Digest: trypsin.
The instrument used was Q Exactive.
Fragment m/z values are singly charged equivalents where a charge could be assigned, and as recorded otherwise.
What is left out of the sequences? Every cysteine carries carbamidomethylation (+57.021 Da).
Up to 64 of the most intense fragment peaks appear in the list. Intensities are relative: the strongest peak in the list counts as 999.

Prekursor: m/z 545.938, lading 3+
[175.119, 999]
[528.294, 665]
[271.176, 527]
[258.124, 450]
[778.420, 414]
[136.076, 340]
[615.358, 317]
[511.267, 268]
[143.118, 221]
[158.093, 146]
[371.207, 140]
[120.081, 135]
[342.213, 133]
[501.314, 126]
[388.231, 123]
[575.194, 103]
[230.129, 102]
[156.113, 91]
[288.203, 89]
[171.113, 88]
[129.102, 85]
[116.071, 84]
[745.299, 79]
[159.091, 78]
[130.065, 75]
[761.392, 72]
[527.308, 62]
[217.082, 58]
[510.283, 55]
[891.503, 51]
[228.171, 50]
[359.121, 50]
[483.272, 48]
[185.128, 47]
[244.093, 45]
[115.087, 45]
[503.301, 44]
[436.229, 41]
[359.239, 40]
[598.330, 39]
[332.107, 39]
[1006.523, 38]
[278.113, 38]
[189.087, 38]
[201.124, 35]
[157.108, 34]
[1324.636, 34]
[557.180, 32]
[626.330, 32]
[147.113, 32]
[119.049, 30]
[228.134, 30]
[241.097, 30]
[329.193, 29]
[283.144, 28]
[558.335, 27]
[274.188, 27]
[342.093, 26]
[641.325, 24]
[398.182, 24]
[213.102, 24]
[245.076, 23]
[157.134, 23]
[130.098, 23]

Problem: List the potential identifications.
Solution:
1. AVSEDQDIYNLNVR (99%)

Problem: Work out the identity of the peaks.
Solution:
* 175.119 = y1
* 274.188 = y2
* 388.231 = y3
* 501.314 = y4
* 615.358 = y5
* 778.420 = y6
* 891.503 = y7
* 1006.523 = y8
* 171.113 = b2
* 745.299 = b7
* 157.108 = y1-H2O
* 158.093 = y1-NH3
* 371.207 = y3-NH3
* 598.330 = y5-NH3
* 761.392 = y6-NH3
* 143.118 = a2
* 189.087 = int(SE-CO)
* 217.082 = int(SE)
* 228.134 = int(NL)
* 244.093 = int(DQ)
* 245.076 = int(ED)
* 278.113 = int(YN)
* 332.107 = int(SED)
* 359.121 = int(DQD)
* 136.076 = imm(Y)